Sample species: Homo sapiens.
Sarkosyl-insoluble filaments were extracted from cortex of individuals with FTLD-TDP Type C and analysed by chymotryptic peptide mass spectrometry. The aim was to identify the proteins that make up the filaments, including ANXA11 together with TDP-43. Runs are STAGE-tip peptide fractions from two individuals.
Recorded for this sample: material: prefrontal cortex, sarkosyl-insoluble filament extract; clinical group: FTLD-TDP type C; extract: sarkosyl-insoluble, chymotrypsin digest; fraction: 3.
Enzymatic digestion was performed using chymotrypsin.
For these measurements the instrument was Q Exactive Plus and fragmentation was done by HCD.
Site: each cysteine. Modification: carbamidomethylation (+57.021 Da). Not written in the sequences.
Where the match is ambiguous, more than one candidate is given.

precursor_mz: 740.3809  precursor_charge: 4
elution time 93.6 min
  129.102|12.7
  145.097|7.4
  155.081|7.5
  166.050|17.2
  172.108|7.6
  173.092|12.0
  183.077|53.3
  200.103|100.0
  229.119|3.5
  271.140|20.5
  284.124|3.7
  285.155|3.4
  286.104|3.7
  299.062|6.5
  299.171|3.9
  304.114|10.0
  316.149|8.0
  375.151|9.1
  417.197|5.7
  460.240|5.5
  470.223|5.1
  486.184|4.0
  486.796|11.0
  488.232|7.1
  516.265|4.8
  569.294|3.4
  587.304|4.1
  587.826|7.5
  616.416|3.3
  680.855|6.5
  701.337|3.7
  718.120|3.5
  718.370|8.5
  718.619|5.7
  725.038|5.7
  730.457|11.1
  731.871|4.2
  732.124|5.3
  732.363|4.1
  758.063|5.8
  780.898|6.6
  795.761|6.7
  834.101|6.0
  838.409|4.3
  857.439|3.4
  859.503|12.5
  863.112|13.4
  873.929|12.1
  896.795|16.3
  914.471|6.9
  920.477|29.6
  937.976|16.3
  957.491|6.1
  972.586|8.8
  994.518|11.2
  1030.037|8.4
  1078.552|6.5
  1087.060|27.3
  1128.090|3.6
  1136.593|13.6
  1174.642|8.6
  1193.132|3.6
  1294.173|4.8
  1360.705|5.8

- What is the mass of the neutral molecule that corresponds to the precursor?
  Evaluating 4 × (m/z − 1.00728) gives 2957.494 Da.

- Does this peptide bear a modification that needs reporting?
  No modifications to list.

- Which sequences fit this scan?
  AQATSDLVNAIKADAEGESDLENSRKLL - 99%

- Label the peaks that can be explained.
  internal AT-CO = 145.097; internal AT-H2O = 155.081; a2 = 172.108; internal AT = 173.092; b2-NH3 = 183.077; b2 = 200.103; internal DL = 229.119; b3 = 271.140; internal VNA = 285.155; internal TSD-H2O = 286.104; internal NAI = 299.171; internal TSD = 304.114; internal SDL = 316.149; internal ATSD = 375.151; internal TSDL = 417.197; y8 2+ = 486.796; y10 2+ = 587.826; y5 = 616.416; y12 2+ = 680.855; y20 3+ = 725.038; y6 = 730.457; y21 3+ = 758.063; y14 2+ = 780.898; y22 3+ = 795.761; y23 3+ = 834.101; y15 2+ = 838.409; y7 = 859.503; y24 3+ = 863.112; y16 2+ = 873.929; y25 3+ = 896.795; y26 3+ = 920.477; y17 2+ = 937.976; y8 = 972.586; y18 2+ = 994.518; y19 2+ = 1030.037; y20-NH3 2+ = 1078.552; y20 2+ = 1087.060; y21-NH3 2+ = 1128.090; y21 2+ = 1136.593; y10 = 1174.642; y22 2+ = 1193.132; y24 2+ = 1294.173; y12 = 1360.705

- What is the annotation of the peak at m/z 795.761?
  Peak m/z 795.761 -> y22 3+: the last 22 residues (LVNAIKADAEGESDLENSRKLL), charge 3+.

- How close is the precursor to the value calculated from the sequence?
  m/z (calc) = 740.3808; error = +0.1 ppm.